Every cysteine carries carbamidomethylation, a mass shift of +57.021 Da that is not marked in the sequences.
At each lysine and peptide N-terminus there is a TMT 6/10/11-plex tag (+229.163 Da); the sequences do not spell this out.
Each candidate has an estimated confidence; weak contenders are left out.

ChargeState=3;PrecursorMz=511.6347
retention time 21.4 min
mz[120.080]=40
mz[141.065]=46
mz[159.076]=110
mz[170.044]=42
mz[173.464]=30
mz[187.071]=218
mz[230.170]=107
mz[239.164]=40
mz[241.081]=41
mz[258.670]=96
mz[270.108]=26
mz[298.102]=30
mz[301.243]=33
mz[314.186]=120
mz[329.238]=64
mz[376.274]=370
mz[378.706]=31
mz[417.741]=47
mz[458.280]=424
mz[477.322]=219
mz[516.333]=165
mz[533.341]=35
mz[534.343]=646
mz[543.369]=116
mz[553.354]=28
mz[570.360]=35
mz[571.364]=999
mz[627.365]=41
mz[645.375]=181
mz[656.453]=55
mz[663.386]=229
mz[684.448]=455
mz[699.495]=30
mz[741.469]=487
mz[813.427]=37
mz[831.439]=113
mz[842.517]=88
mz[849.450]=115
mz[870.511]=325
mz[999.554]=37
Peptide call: VELIGEEGTK
Certainty: 0.99
Modifications: only the fixed ones; Elemental formula: C62[13C]8H119N13[15N]2O22; Calculated mass: 1531.8863 Da; Mass error: -2.6 ppm; Intensity explained: 91%; Bond coverage: 9 of 9; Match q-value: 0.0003; Protein match: NADH-ubiquinone oxidoreductase-like protein (CTHT_0063510, G0SEF0); Neutral mass: 1531.882 Da
Assignments: 141.065 = int(GT-H2O) | 159.076 = int(GT) | 187.071 = int(GE) | 230.170 = tag ion | 239.164 = y2 2+ | 258.670 = y3-H2O 2+ | 301.243 = a1 | 329.238 = b1 | 376.274 = y1 | 458.280 = b2 | 477.322 = y2 | 516.333 = y3-H2O | 534.343 = y3 | 543.369 = a3 | 553.354 = b3-H2O | 571.364 = b3 | 645.375 = y4-H2O | 656.453 = a4 | 663.386 = y4 | 684.448 = b4 | 741.469 = b5 | 831.439 = y6-H2O | 842.517 = a6 | 849.450 = y6 | 870.511 = b6 | 999.554 = b7

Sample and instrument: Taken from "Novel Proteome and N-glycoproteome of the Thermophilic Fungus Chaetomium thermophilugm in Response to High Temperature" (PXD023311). Organism: Thermochaetoides thermophila. Sample conditions: strain: CGMCC 3.17990; material: mycelium; medium: CCM medium; time: 3 days growth; temperature: 30, 50 and 55 °C mixed in one TMT set; fraction: 8. Digestion: trypsin. Acquisition details: instrument Q Exactive Plus, fragmentation HCD.